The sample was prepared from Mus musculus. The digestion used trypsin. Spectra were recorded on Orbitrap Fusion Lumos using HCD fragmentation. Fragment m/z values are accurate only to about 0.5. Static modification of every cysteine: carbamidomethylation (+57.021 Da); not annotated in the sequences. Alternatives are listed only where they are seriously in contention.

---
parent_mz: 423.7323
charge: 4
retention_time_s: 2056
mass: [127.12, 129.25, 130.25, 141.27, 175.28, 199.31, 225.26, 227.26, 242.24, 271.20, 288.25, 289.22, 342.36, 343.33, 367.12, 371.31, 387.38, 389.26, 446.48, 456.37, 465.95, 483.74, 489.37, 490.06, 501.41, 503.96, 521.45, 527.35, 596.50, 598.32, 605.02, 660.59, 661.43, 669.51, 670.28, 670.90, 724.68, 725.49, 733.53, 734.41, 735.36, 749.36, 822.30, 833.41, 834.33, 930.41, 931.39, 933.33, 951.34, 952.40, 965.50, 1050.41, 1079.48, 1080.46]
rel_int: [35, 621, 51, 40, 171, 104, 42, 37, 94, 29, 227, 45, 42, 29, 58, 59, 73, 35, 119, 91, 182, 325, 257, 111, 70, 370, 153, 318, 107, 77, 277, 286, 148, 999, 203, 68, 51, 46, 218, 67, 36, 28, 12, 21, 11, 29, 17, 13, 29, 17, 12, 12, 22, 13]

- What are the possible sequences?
  ILKESDDRFSNVIR
Posterior probability: 99%

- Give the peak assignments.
  y1 (175.28), a2 (199.31), b2 (227.26), y2-17 (271.20), y2 (288.25), y3 (387.38), y7^2 (446.48), a4 (456.37), y12^3 (489.37), y4 (501.41), y8^2 (503.96), y13^3 (527.35), b10^2 (596.50), y10^2 (605.02), y11-18^2 (660.59), y11^2 (669.51), y12^2 (733.53)